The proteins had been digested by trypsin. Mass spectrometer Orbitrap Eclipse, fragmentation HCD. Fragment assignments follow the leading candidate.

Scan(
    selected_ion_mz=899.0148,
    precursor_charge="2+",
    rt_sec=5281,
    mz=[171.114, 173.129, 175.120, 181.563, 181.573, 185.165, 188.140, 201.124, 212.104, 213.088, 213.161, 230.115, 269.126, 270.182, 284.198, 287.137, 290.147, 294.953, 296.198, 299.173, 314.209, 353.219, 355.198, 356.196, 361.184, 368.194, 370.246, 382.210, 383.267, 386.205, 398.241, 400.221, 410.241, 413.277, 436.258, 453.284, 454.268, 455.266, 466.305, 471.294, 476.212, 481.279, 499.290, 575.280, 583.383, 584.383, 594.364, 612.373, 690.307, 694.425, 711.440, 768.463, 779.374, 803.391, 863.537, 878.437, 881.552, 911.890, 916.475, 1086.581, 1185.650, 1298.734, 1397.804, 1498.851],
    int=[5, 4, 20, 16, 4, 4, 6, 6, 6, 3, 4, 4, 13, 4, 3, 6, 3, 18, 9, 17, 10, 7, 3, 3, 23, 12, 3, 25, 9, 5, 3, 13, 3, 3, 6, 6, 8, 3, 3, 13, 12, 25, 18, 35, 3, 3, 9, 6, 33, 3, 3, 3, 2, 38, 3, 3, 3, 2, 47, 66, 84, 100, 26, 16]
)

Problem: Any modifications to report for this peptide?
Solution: Yes. To report: acetylation on K8.

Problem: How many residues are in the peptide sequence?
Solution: Residues: 16.

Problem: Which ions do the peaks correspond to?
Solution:
b2: 171.11
internal-TV-CO: 173.13
y1: 175.12
internal-VI-CO: 185.17
internal-TV: 201.12
internal-QT-H2O: 212.10
internal-VI: 213.16
internal-QT: 230.12
internal-GQT-H2O: 269.13
internal-VK(ac): 270.18
internal-K(ac)L: 284.20
internal-GQT: 287.14
y2: 290.15
internal-TVI-H2O: 296.20
b3: 299.17
internal-TVI: 314.21
y3: 361.18
b4-H2O: 382.21
internal-IVK(ac): 383.27
internal-GQTV: 386.21
b4: 400.22
internal-TVIV: 413.28
a5: 471.29
y4: 476.21
b5-H2O: 481.28
b5: 499.29
y5: 575.28
a6: 584.38
b6-H2O: 594.36
b6: 612.37
y6: 690.31
b7: 711.44
y7: 803.39
b8-H2O: 863.54
b8: 881.55
y8: 916.48
y9: 1086.58
y10: 1185.65
y11: 1298.73
y12: 1397.80
y13: 1498.85

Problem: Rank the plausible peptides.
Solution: LGQTVIVK(ac)LLDVDADR
Confidence in the match: 0.99

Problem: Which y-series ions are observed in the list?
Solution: y1, y2, y3, y4, y5, y6, y7, y8, y9, y10, y11, y12 and y13.

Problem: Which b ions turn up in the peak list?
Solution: b2, b3, b4, b5, b6, b7 and b8.

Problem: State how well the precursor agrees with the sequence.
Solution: By calculation the m/z is 899.0095, which means an error of +5.9 ppm.

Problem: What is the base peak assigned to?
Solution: Ion y11 is the peak at m/z 1298.734: the last 11 residues (IVKLLDVDADR), charge 1+.